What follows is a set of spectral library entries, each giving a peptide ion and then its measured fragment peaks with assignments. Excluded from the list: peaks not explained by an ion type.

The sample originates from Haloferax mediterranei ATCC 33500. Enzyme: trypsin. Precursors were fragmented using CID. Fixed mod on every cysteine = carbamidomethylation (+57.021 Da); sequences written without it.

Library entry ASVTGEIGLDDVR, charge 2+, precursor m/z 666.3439
72.081 999 imm. V
74.059 100 imm. T
86.097 108 imm. L/I
175.117 115 y1
201.122 245 internal-VT
240.133 379 b3-18
258.143 104 b3
274.189 136 y2
284.193 97 internal-IGL
359.188 440 b4
504.241 107 y4
537.771 192 y10^2
587.303 119 y11^2
640.328 130 b7-18
658.343 96 b7
674.344 472 y6
787.425 180 y7
916.468 101 y8
973.487 311 y9
1074.542 156 y10
Probability correct: 99%

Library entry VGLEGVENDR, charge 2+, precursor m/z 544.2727
72.080 736 imm. V
86.095 999 imm. L/I
129.102 159 a2
157.095 422 b2
158.091 193 y1-17
175.118 119 y1
243.133 193 internal-LE
270.182 264 b3
399.225 297 b4
404.184 213 y3
466.231 187 y8^2
533.227 390 y4
689.323 661 y6
818.362 431 y7
988.474 239 y9
Probability correct: 99%

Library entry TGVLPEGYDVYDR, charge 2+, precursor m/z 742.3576
72.080 602 imm. V
175.117 55 y1
230.148 84 a3
258.144 999 b3
290.142 53 y2
343.232 129 a4
371.228 261 b4
557.241 557 y9^2
604.771 53 y10-18^2
613.791 189 y10^2
667.311 85 y5
733.848 65 prec-17^2
887.385 68 y7
1016.429 95 y8
1113.480 680 y9
Probability correct: 99%

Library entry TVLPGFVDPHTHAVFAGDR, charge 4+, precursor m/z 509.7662
70.064 915 imm. P
72.079 451 imm. V
86.095 835 imm. L/I
110.070 127 imm. H
120.078 263 imm. F
155.081 260 internal-PG
173.126 927 a2
175.117 158 y1
201.123 999 b2
235.119 216 internal-PH
403.199 223 y11^3
418.203 136 y4
516.242 393 internal-PGFVD
555.773 143 y10^2
565.272 142 y5
574.949 470 y16^3
595.293 234 y11-18^2
604.303 732 y11^2
612.639 215 y17^3
711.341 88 y13^2
813.402 115 y15^2
872.437 117 y8
Probability correct: 99%

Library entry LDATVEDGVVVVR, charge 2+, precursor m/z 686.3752
72.081 220 imm. V
86.096 738 imm. L/I
175.119 455 y1
201.121 165 a2
229.118 850 b2
274.187 202 y2
300.152 254 b3
373.257 189 y3
383.192 239 b4-18
401.202 254 b4
472.328 303 y4
482.266 299 b5-18
536.808 350 y10^2
571.388 222 y5
629.308 225 b6
677.362 206 prec-18^2
743.442 465 y7
872.481 999 y8
971.550 177 y9
Probability correct: 99%